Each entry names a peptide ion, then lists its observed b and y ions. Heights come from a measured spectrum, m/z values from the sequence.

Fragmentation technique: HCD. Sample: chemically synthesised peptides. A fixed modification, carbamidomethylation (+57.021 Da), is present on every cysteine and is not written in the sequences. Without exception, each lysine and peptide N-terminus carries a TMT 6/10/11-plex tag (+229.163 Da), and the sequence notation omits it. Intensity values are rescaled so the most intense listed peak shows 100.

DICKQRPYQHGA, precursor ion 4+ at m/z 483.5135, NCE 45
#1 147.076   68.0 y2
#2 284.135   38.0 y3
#3 345.197   100.0 b1
#4 412.194   3.0 y4
#5 420.581   39.0 b6^3
#6 452.932   16.0 b7^3
#7 458.281   46.0 b2
#8 488.289   62.0 b4^2
#9 507.287   50.0 b8^3
#10 529.619   5.0 y11^3
#11 549.973   73.0 b9^3
#12 552.318   43.0 b5^2
#13 618.312   10.0 b3
#14 630.368   7.0 b6^2
#15 678.895   5.0 b7^2
#16 737.383   6.0 y10^2
#17 760.426   15.0 b8^2
#18 824.456   4.0 b9^2

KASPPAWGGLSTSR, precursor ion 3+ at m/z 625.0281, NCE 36
#1 175.119   17.0 y1
#2 262.151   4.0 y2
#3 294.218   14.0 b1^2
#4 329.736   23.0 b2^2
#5 363.199   3.0 y3
#6 373.252   100.0 b3^2
#7 421.779   11.0 b4^2
#8 432.222   2.0 y8^2
#9 450.231   7.0 y4
#10 470.305   3.0 b5^2
#11 505.824   45.0 b6^2
#12 516.267   7.0 y10^2
#13 563.315   3.0 y5
#14 564.793   35.0 y11^2
#15 587.428   10.0 b1
#16 598.863   12.0 b7^2
#17 620.336   11.0 y6
#18 627.374   11.0 b8^2
#19 655.885   28.0 b9^2
#20 658.465   13.0 b2
#21 677.358   46.0 y7
#22 712.427   8.0 b10^2
#23 745.497   30.0 b3
#24 755.943   4.0 b11^2
#25 849.983   5.0 b13^2
#26 863.437   32.0 y8
#27 934.474   22.0 y9
#28 1010.640   8.0 b6
#29 1031.527   47.0 y10
#30 1128.580   36.0 y11
#31 1215.612   7.0 y12
#32 1286.649   7.0 y13

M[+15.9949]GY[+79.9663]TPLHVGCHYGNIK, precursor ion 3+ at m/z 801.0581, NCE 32
#1 376.276   70.0 y1
#2 377.206   7.0 b1
#3 480.777   29.0 y6^2
#4 489.360   16.0 y2
#5 560.792   9.0 y7^2
#6 563.254   62.0 b7^2
#7 589.303   42.0 y8^2
#8 603.403   13.0 y3
#9 612.788   24.0 b8^2
#10 638.837   69.0 y9^2
#11 641.299   15.0 b9^2
#12 660.424   100.0 y4
#13 707.367   79.0 y10^2
#14 721.314   17.0 b10^2
#15 778.304   18.0 b4
#16 812.435   24.0 y12^2
#17 823.488   83.0 y5
#18 871.375   16.0 b12^2
#19 960.546   34.0 y6
#20 988.441   32.0 b6
#21 1012.984   18.0 y15^2
#22 1120.577   13.0 y7
#23 1125.500   11.0 b7
#24 1177.599   56.0 y8
#25 1276.667   12.0 y9

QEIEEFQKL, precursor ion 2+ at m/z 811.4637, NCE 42
#1 358.229   62.0 b1
#2 487.271   100.0 b2
#3 489.360   30.0 y2
#4 600.355   32.0 b3
#5 617.418   16.0 y3
#6 729.398   42.0 b4
#7 745.916   3.0 b8^2
#8 764.487   17.0 y4
#9 858.441   40.0 b5
#10 893.529   10.0 y5
#11 1005.509   14.0 b6
#12 1133.568   11.0 b7
#13 1135.656   5.0 y7
#14 1264.699   3.0 y8

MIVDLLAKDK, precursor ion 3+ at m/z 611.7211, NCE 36
#1 361.211   41.0 b1
#2 376.276   74.0 y1
#3 424.784   11.0 y3^2
#4 460.302   18.0 y4^2
#5 474.295   32.0 b2
#6 491.303   19.0 y2
#7 516.845   13.0 y5^2
#8 573.387   100.0 y6^2
#9 630.900   22.0 y7^2
#10 671.930   14.0 b8^2
#11 680.434   36.0 y8^2
#12 688.390   72.0 b4
#13 729.444   47.0 b9^2
#14 736.976   40.0 y9^2
#15 801.474   22.0 b5
#16 848.561   10.0 y3
#17 914.558   15.0 b6
#18 919.598   18.0 y4
#19 985.595   10.0 b7
#20 1032.682   8.0 y5
#21 1145.766   3.0 y6
#22 1260.793   6.0 y7
#23 1359.861   3.0 y8

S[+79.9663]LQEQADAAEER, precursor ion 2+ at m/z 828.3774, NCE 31
#1 175.119   48.0 y1
#2 304.162   62.0 y2
#3 397.169   20.0 b1
#4 433.204   4.0 y3
#5 504.241   7.0 y4
#6 510.253   1.0 b2
#7 575.278   100.0 y5
#8 638.311   9.0 b3
#9 690.305   10.0 y6
#10 761.342   11.0 y7
#11 767.354   8.0 b4
#12 889.401   13.0 y8
#13 895.412   3.0 b5
#14 966.450   3.0 b6
#15 1018.444   13.0 y9
#16 1081.476   6.0 b7
#17 1146.502   8.0 y10
#18 1152.514   2.0 b8
#19 1223.551   1.0 b9
#20 1259.586   10.0 y11
#21 1352.593   1.0 b10

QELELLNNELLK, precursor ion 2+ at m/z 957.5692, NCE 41
#1 358.229   55.0 b1
#2 376.276   70.0 y1
#3 487.271   89.0 b2
#4 489.360   36.0 y2
#5 600.355   42.0 b3
#6 602.444   21.0 y3
#7 729.398   100.0 b4
#8 731.486   7.0 y4
#9 842.482   48.0 b5
#10 845.529   7.0 y5
#11 955.566   17.0 b6
#12 959.572   8.0 y6
#13 1069.609   9.0 b7
#14 1072.656   6.0 y7
#15 1183.652   5.0 b8
#16 1185.740   3.0 y8
#17 1312.695   6.0 b9
#18 1314.783   2.0 y9
#19 1425.779   2.0 b10
#20 1556.910   1.0 y11

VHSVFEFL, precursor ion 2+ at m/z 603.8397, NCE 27
#1 132.102   4.0 y1
#2 279.170   24.0 y2
#3 326.703   10.0 b4^2
#4 329.239   2.0 b1
#5 400.237   16.0 b5^2
#6 408.213   1.0 y3
#7 464.758   100.0 b6^2
#8 466.298   4.0 b2
#9 538.292   35.0 b7^2
#10 553.330   4.0 b3
#11 555.281   2.0 y4
#12 652.398   19.0 b4
#13 799.466   9.0 b5
#14 928.509   23.0 b6
#15 1075.577   2.0 b7